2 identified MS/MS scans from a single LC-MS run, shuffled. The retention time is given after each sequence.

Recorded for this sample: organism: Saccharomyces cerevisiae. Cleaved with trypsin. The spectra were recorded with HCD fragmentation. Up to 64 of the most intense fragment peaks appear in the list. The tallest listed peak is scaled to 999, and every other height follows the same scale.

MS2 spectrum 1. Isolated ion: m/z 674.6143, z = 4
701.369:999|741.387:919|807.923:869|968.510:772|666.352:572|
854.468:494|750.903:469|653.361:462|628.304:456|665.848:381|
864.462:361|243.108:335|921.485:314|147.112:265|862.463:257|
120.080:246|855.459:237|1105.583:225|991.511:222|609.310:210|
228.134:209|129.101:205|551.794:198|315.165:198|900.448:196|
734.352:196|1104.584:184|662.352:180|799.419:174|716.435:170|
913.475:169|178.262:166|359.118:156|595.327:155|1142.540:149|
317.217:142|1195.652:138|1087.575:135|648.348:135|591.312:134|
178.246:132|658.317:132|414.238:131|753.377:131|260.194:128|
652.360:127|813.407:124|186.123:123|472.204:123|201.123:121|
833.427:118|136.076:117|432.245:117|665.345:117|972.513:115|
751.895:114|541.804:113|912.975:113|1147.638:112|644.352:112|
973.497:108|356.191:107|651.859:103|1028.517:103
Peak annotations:
y1	147.112
y2	260.194
y7	716.435
y10^2	551.794
y11^2	609.310
y12^2	665.848
y13^2	701.369
y14^2	750.903
y15^2	807.923
y16^2	864.462
y17^2	921.485
y18^3	652.360
b5	628.304
b6	741.387
b7	854.468
b8	968.510
b10	1195.652
y1-18	129.101
y15-17^2	799.419
y16-18^2	855.459
y17-17^2	912.975
int. LN	228.134
int. NED	359.118
int. NEDL	472.204
y12^2 13C	666.352
y17-17^2 13C	913.475
Rank 1: IRNEDLLNLNVALDDRN[Deamidated]GQSALIK
Confidence: 0.90
RT (min): 92.5

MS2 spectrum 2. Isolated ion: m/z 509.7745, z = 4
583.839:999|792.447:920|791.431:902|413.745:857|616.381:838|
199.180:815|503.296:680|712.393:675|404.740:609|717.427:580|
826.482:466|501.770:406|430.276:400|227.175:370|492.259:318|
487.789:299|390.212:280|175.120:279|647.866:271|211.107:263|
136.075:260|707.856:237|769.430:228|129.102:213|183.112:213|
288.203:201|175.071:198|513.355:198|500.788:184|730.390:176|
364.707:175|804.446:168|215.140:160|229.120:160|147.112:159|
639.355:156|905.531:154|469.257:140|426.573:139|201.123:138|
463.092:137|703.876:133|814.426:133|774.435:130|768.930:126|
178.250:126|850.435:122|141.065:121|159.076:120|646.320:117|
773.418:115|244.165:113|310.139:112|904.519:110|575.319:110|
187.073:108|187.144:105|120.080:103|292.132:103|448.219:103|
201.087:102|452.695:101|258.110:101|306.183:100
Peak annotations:
y1	175.120
y2	288.203
y4	513.355
y7	826.482
y7^2	413.745
y10^2	583.839
y11^2	647.866
y12^2	712.393
y13^2	768.930
y14^2	804.446
b2	201.087
y5-17^2	306.183
y7-18^2	404.740
y10-17^2	575.319
y11-17^2	639.355
y12-17^2	703.876
int. QPSR	469.257
y13^2 13C	769.430
Rank 1: EAIDAIEQPSRPTDKPLR
Confidence: 0.99
RT (min): 63.8